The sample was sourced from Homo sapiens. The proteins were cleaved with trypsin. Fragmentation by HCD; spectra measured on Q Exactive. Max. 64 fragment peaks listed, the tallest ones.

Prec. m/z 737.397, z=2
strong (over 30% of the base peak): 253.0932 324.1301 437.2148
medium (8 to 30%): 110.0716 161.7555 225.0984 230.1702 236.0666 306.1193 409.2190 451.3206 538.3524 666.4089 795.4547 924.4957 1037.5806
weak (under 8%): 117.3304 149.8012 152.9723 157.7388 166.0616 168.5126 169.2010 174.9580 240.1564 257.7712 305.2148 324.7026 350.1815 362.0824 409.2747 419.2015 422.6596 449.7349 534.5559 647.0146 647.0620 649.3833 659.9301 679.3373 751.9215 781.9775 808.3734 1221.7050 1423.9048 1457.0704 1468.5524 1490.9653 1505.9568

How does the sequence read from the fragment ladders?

The precursor's neutral mass is 1472.779 Da, given m/z 737.397 and charge 2+.

y series, read from the C-terminus, starting from water plus a proton (19.018):
y1 451.3206: +432.3028 = K(+304.21)
y2 538.3524: +87.0318 = S
y3 666.4089: +128.0565 = Q
y4 795.4547: +129.0458 = E
y5 924.4957: +129.0410 = E
y6 1037.5806: +113.0849 = L/I
y8 1221.7050: +184.1244 = a gap (could be A + L/I, in either order)
Remainder from the last y ion to MH+: 252.08 = a gap (could be D + H, in either order)

Here is the b series, read from the N-terminus and starting from a proton (1.007):
b2 253.0932: +252.0859 = a gap (could be D + H, in either order)
b3 324.1301: +71.0369 = A
b4 437.2148: +113.0847 = L/I
b6 679.3373: +242.1225 = a gap (could be E + L/I, in either order)

That gives (252.0859 Da)ALLEEQSK(tmtpro); these steps do not settle the rest. L stands for leucine or isoleucine, which have the same mass.

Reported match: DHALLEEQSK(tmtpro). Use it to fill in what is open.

252.0859 Da is DH, whose residues add up to 252.086.
Whole peptide: calculated 1472.780 Da, measured 1472.779.

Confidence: 0.99
Explained peaks: 451.3206 is y1 | 538.3524 is y2 | 666.4089 is y3 | 795.4547 is y4 | 924.4957 is y5 | 1037.5806 is y6 | 1221.7050 is y8 | 253.0932 is b2 | 324.1301 is b3 | 437.2148 is b4 | 679.3373 is b6 | 649.3833 is y3-NH3 | 306.1193 is b3-H2O | 419.2015 is b4-H2O | 225.0984 is a2 | 409.2190 is a4 | 110.0716 is Imm-H | 305.2148 is whole tag